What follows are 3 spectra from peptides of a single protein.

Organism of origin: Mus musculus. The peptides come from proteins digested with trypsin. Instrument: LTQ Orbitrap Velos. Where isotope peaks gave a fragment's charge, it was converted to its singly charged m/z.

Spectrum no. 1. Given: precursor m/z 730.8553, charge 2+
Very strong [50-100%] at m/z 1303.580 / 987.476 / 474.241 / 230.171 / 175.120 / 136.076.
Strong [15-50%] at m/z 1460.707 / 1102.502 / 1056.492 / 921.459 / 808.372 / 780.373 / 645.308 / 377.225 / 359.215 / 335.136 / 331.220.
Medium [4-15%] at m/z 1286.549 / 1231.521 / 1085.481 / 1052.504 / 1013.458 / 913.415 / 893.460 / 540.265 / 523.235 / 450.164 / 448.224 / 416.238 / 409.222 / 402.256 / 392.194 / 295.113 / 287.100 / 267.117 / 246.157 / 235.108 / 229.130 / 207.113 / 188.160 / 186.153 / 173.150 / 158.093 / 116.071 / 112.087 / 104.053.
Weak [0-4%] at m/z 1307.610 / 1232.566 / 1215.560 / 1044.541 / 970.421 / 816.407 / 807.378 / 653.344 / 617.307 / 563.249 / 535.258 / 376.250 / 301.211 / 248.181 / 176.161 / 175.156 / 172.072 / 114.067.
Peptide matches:
#1 (tmt)-EN(deam)GNYIMYAR, very strong
Peak annotations:
  104.053 imm M
  112.087 imm R-NH3
  136.076 imm Y
  158.093 y1-NH3
  172.072 int. GN
  175.120 y1
  207.113 int. YA-CO
  229.130 y2-NH3
  230.171 whole tag
  235.108 int. YA
  246.157 y2
  267.117 int. MY-CO
  287.100 int. N(deam)GN
  295.113 int. MY
  331.220 a1
  335.136 int. GNY
  359.215 b1
  392.194 y3-NH3
  409.222 y3
  448.224 int. GNYI
  450.164 int. N(deam)GNY
  474.241 b2
  523.235 y4-NH3
  540.265 y4
  645.308 b4
  653.344 y5
  780.373 a5
  808.372 b5
  816.407 y6
  893.460 a6
  921.459 b6
  987.476 y8
  1052.504 b7
  1085.481 y9-NH3
  1102.502 y9
  1215.560 b8
  1460.707 prec

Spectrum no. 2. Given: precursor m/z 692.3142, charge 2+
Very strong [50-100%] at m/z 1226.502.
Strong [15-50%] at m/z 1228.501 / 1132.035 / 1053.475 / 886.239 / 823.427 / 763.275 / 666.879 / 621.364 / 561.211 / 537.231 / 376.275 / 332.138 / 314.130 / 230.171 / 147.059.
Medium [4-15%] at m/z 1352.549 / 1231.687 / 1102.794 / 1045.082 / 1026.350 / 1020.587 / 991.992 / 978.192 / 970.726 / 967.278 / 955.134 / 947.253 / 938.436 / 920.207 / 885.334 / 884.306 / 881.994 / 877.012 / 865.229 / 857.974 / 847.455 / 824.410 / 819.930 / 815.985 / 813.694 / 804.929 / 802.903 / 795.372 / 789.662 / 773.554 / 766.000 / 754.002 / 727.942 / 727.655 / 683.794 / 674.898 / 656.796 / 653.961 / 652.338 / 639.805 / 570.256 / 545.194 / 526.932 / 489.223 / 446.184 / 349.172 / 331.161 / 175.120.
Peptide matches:
#1 C(pam)RDDSDC(pam)AK(tmt), very strong
Peak annotations:
  147.059 a1
  230.171 whole tag
  314.130 b2-NH3
  331.161 b2
  376.275 y1
  446.184 b3
  561.211 b4
  621.364 y3
  683.794 prec-NH3++
  763.275 b6
  823.427 y5
  938.436 y6
  1053.475 y7

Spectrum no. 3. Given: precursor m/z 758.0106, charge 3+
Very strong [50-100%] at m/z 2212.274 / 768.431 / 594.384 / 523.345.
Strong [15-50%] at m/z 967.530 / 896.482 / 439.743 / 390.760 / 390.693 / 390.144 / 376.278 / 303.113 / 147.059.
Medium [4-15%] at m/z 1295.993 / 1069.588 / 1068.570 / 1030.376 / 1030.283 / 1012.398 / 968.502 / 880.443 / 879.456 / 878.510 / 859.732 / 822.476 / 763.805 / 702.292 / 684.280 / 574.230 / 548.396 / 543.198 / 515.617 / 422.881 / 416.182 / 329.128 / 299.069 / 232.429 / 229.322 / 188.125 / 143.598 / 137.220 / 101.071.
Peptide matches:
#1 QC(pam)SPSQGPC(pam)C(pam)TAQC(pam)AFK(tmt), very strong
Peak annotations:
  101.071 a1
  303.113 b2
  329.128 int. GPC(pam)
  376.278 y1
  390.144 b3
  523.345 y2
  574.230 b5
  594.384 y3
  684.280 b6-H2O
  702.292 b6
  768.431 y4
  879.456 y5-NH3
  896.482 y5
  967.530 y6
  1012.398 b9-H2O
  1068.570 y7

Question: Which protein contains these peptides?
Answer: Disintegrin and metalloproteinase domain-containing protein 10 (Adam10, O35598).

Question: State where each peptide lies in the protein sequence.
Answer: ENGNYIMYAR (412-421), QCSPSQGPCCTAQCAFK (503-519), CRDDSDCAK (525-533).

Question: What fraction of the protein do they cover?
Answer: Sequence coverage is 5% (36 of 749 residues).